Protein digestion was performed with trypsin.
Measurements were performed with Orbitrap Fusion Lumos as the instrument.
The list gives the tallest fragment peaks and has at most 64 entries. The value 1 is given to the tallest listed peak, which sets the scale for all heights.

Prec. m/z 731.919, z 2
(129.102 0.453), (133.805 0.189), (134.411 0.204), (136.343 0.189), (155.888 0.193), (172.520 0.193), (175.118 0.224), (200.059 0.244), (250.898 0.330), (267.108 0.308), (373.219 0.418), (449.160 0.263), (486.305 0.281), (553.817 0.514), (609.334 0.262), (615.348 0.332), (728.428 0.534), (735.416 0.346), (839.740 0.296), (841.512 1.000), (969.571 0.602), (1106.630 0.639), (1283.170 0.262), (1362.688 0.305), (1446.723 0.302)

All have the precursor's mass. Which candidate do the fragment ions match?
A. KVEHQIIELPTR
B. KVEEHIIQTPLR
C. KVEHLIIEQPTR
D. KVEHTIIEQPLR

Option: A; peptide: KVEHQIIELPTR.

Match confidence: very strong, 99%
Peak identities:
175.118: y1
267.108: internal EH
373.219: y3
486.305: y4
553.817: y9^2
609.334: y10-H2O^2
615.348: y5
728.428: y6
735.416: b6
841.512: y7
969.571: y8
1106.630: y9